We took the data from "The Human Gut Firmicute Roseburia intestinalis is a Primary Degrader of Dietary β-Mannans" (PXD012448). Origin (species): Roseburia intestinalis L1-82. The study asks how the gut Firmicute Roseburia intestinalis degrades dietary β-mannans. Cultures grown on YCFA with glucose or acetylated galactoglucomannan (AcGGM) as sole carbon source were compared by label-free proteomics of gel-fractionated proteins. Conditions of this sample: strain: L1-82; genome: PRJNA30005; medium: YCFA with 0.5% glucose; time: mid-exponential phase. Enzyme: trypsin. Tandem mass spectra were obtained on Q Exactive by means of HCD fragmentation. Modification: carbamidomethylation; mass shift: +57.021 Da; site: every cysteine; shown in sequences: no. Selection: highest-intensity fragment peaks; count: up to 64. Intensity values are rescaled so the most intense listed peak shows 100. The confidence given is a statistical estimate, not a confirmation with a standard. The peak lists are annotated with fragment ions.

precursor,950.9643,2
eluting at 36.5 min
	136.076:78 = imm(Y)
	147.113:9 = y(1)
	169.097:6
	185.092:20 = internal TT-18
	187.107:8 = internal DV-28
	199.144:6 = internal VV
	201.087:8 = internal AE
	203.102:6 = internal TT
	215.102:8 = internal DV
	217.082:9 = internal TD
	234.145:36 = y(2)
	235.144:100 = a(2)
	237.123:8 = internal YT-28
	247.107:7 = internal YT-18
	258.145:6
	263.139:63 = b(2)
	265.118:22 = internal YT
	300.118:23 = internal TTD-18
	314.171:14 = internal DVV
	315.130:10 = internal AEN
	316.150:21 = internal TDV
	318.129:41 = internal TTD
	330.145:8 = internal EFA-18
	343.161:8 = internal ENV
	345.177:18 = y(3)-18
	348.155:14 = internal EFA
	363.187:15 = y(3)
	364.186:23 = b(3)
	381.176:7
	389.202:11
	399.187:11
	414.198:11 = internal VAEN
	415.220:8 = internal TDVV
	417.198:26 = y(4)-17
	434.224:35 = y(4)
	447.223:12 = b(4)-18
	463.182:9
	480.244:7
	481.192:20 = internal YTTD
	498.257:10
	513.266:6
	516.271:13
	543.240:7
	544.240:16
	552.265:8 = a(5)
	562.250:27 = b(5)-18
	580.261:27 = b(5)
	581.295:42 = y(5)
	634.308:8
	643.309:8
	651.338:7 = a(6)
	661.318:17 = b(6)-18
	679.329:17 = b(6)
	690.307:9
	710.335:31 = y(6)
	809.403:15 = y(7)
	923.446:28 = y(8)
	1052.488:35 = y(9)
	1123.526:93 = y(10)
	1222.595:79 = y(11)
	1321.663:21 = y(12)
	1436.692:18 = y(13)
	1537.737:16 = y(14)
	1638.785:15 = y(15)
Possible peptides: {"VYTTDVVAENVEFAESK": 0.99}
Elemental formula: C84H129N19O31
Calculated monoisotopic mass: 1899.9102 Da
Precursor error: +2.0 ppm
Intensity explained: 90%
Source protein: Single-stranded DNA-binding protein (ssb_2, C7G9B0)
Residues: 91-107
Measured neutral mass: 1899.914 Da